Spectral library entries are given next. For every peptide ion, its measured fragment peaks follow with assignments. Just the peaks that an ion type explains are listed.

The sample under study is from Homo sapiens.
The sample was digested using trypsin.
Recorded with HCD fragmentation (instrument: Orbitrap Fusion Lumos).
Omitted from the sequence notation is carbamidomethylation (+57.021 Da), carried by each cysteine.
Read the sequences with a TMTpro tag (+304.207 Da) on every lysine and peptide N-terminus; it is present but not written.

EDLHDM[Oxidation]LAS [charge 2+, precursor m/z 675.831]
m/z 110.07 intensidad 96 <imm(H)>; m/z 233.13 intensidad 25 <int. M[Oxidation]L-CO>; m/z 251.15 intensidad 20 <int. LH>; m/z 253.09 intensidad 32 <int. HD>
m/z 261.13 intensidad 15 <int. M[Oxidation]L>; m/z 263.07 intensidad 63 <int. DM[Oxidation]>; m/z 305.21 intensidad 14 <tag ion>; m/z 366.18 intensidad 31 <int. DLH>
m/z 376.15 intensidad 39 <int. DM[Oxidation]L>; m/z 400.13 intensidad 14 <int. HDM[Oxidation]>; m/z 400.22 intensidad 107 <b4++>; m/z 434.26 intensidad 28 <b1>
m/z 448.73 intensidad 21 <b5-H2O++>; m/z 457.73 intensidad 1000 <b5++>; m/z 513.21 intensidad 42 <int. LHDM[Oxidation]>; m/z 522.24 intensidad 26 <b6-H2O++>
m/z 531.25 intensidad 749 <b6++>; m/z 549.28 intensidad 277 <b2>; m/z 578.79 intensidad 14 <b7-H2O++>; m/z 587.79 intensidad 127 <b7++>
m/z 623.31 intensidad 48 <b8++>; m/z 625.29 intensidad 23 <y6-CH4SO>; m/z 634.37 intensidad 14 <a3>; m/z 643.83 intensidad 74 <prec-CH4SO++>
m/z 662.37 intensidad 249 <b3>; m/z 771.43 intensidad 42 <a4>; m/z 799.43 intensidad 68 <b4>; m/z 914.45 intensidad 58 <b5>
Confidence: confident

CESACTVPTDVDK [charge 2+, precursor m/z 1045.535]
m/z 305.21 intensidad 105 <tag ion>; m/z 451.32 intensidad 370 <y1>; m/z 465.24 intensidad 75 <b1>; m/z 566.35 intensidad 132 <y2>
m/z 594.29 intensidad 130 <b2>; m/z 665.42 intensidad 188 <y3>; m/z 681.32 intensidad 127 <b3>; m/z 752.36 intensidad 137 <b4>
m/z 780.44 intensidad 58 <y4>; m/z 912.39 intensidad 182 <b5>; m/z 960.53 intensidad 58 <y6-H2O>; m/z 978.54 intensidad 1000 <y6>
m/z 985.44 intensidad 57 <a6>; m/z 995.42 intensidad 115 <b6-H2O>; m/z 1013.43 intensidad 389 <b6>; m/z 1036.53 intensidad 174 <prec-H2O++>
m/z 1077.61 intensidad 98 <y7>; m/z 1084.51 intensidad 123 <a7>; m/z 1094.49 intensidad 201 <b7-H2O>; m/z 1112.50 intensidad 639 <b7>
m/z 1178.66 intensidad 59 <y8>; m/z 1338.69 intensidad 75 <y9>; m/z 1425.63 intensidad 135 <b10>; m/z 1639.72 intensidad 82 <b12>
Confidence: probable

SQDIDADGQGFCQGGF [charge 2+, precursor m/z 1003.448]
m/z 120.08 intensidad 287 <imm(F)>; m/z 166.09 intensidad 118 <y1>; m/z 186.09 intensidad 117 <int. GQ>; m/z 223.11 intensidad 130 <y2>
m/z 243.11 intensidad 90 <int. GQG>; m/z 289.10 intensidad 522 <int. CQ>; m/z 302.10 intensidad 69 <int. DAD>; m/z 305.21 intensidad 153 <tag ion>
m/z 308.11 intensidad 68 <int. FC>; m/z 346.12 intensidad 226 <int. CQG>; m/z 365.13 intensidad 93 <int. GFC>; m/z 390.18 intensidad 281 <y4-H2O>
m/z 392.25 intensidad 221 <b1>; m/z 403.14 intensidad 84 <int. CQGG>; m/z 408.19 intensidad 138 <y4>; m/z 520.31 intensidad 157 <b2>
m/z 551.19 intensidad 133 <y5-NH3>; m/z 568.22 intensidad 145 <y5>; m/z 635.33 intensidad 1000 <b3>; m/z 720.42 intensidad 88 <a4>
m/z 748.42 intensidad 605 <b4>; m/z 863.44 intensidad 912 <b5>; m/z 934.48 intensidad 495 <b6>; m/z 1031.50 intensidad 80 <b7-H2O>
m/z 1049.51 intensidad 910 <b7>; m/z 1106.53 intensidad 299 <b8>; m/z 1206.59 intensidad 169 <a9>; m/z 1216.58 intensidad 65 <b9-H2O>
m/z 1234.59 intensidad 471 <b9>; m/z 1273.60 intensidad 141 <b10-H2O>; m/z 1291.61 intensidad 427 <b10>; m/z 1410.68 intensidad 244 <a11>
m/z 1420.66 intensidad 69 <b11-H2O>; m/z 1438.68 intensidad 225 <b11>
Confidence: confident

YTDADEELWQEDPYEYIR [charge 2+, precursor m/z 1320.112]
m/z 175.12 intensidad 66 <y1>; m/z 233.13 intensidad 11 <int. PY-CO>; m/z 261.12 intensidad 13 <int. PY>; m/z 288.20 intensidad 13 <y2>
m/z 305.21 intensidad 37 <tag ion>; m/z 390.17 intensidad 28 <int. PYE>; m/z 440.28 intensidad 37 <a1>; m/z 451.27 intensidad 47 <y3>
m/z 468.28 intensidad 99 <b1>; m/z 553.23 intensidad 18 <int. PYEY>; m/z 569.33 intensidad 26 <b2>; m/z 580.31 intensidad 12 <y4>
m/z 684.35 intensidad 114 <b3>; m/z 755.39 intensidad 29 <b4>; m/z 822.41 intensidad 16 <y6-H2O>; m/z 823.40 intensidad 36 <y6-NH3>
m/z 840.42 intensidad 1000 <y6>; m/z 870.42 intensidad 98 <b5>; m/z 938.43 intensidad 14 <y7-NH3>; m/z 955.45 intensidad 46 <y7>
m/z 999.46 intensidad 39 <b6>; m/z 1084.49 intensidad 25 <y8>; m/z 1100.51 intensidad 17 <a7>; m/z 1128.50 intensidad 110 <b7>
m/z 1195.53 intensidad 12 <y9-NH3>; m/z 1212.55 intensidad 47 <y9>; m/z 1241.58 intensidad 119 <b8>; m/z 1311.10 intensidad 13 <prec-H2O++>
m/z 1311.60 intensidad 43 <prec-NH3++>; m/z 1398.63 intensidad 55 <y10>; m/z 1427.66 intensidad 28 <b9>; m/z 1511.72 intensidad 32 <y11>
m/z 1555.72 intensidad 17 <b10>; m/z 1640.75 intensidad 19 <y12>; m/z 1684.77 intensidad 15 <b11>; m/z 1752.78 intensidad 13 <y13-NH3>
m/z 1769.80 intensidad 58 <y13>; m/z 1781.78 intensidad 17 <b12-H2O>; m/z 1799.79 intensidad 73 <b12>; m/z 1884.83 intensidad 20 <y14>
m/z 1955.86 intensidad 45 <y15>
Confidence: confident